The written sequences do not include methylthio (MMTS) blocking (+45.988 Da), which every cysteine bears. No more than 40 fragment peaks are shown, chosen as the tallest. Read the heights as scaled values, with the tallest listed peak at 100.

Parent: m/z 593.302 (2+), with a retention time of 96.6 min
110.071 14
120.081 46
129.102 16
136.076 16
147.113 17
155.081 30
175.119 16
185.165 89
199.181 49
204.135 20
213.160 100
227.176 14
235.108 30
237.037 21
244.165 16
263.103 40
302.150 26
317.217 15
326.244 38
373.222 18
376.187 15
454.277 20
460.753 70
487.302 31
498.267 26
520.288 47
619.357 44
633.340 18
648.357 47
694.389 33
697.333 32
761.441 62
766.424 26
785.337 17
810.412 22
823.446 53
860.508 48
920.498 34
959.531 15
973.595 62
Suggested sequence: DFLLGAFQM[+15.9949]K (prob. 90%)
Modifications: oxidation on M9
Chemical formula: C55H84N12O15S
Theoretical neutral mass: 1184.5900 Da
Intensity explained: 16%
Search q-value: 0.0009
Protein: Bifunctional epoxide hydrolase 2 (Ephx2, P80299)
Taxon: Rattus norvegicus
Neutral mass: 1184.589 Da
Stretches of unproven order: D1-F2, G5-M9
Assignments: 120.08 -> imm(F), 129.10 -> y1-H2O, 147.11 -> y1, 235.11 -> a2, 263.10 -> b2, 376.19 -> b3, 697.33 -> y6, 810.41 -> y7
Looks chimeric with: DCPGFVFTPR, 2+, precursor 592.77. Ions: 175.12 -> y1, 373.22 -> y3, 520.29 -> y4, 619.36 -> y5, 766.42 -> y6, 823.45 -> y7, 920.50 -> y8

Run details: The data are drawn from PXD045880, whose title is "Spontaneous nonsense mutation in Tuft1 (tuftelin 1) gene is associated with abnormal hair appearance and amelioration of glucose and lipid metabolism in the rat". Sample from Rattus norvegicus. Conditions of this sample: strain: BXH6 recombinant inbred; material: liver; genotype: Tuft1 nonsense mutant. Digestion protease: trypsin. The fragmentation method was HCD, and the measurements were made on Orbitrap Exploris 480.